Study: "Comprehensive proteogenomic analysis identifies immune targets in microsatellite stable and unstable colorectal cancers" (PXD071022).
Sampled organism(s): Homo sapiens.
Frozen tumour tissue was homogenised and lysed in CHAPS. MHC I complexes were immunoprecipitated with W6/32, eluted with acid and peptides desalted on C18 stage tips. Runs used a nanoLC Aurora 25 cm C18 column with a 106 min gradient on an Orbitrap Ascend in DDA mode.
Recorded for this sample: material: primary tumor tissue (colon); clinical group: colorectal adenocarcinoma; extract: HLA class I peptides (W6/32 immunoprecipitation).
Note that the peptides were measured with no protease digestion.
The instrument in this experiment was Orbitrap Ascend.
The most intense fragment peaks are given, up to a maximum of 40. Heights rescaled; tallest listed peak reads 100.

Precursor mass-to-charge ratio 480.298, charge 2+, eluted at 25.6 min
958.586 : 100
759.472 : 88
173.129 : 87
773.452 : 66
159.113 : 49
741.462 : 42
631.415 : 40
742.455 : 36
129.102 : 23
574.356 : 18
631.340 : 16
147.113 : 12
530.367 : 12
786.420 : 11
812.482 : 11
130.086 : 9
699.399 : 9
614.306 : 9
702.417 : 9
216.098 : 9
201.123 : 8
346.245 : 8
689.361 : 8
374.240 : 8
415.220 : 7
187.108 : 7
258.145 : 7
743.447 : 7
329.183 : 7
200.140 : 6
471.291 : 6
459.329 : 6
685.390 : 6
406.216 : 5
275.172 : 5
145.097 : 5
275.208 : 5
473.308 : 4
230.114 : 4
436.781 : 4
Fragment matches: 147.113 [y1 +K], 275.208 [y2 +K], 346.245 [y3 +A], 459.329 [y4 +I], 530.367 [y5 +A], 631.415 [y6 +T], 759.472 [y7 +Q], 436.781 [y8^2 +I], 201.123 [b2 +SI], 329.183 [b3 +Q], 685.390 [b7], 129.102 [y1-H2O], 130.086 [y1-NH3], 741.462 [y7-H2O], 173.129 [a2], 471.291 [precursor-H2O^2], 200.140 [int AK], 230.114 [int QT]
ID: SIQTAIAKK [99%]
PTMs: none
Molecular formula: C42H78N12O13
Explained intensity: 48%
Backbone bonds with an ion: 8 of 8
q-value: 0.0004
Observed mass: 958.581 Da
Order not shown by the fragments: none
Apparently also in the isolation window: SVAQTVVQK, 2+, precursor 480.28. Ions: 187.108 [b2], 258.145 [b3], 275.172 [y2], 374.240 [y3], 473.308 [y4], 574.356 [y5], 702.417 [y6], 773.452 [y7]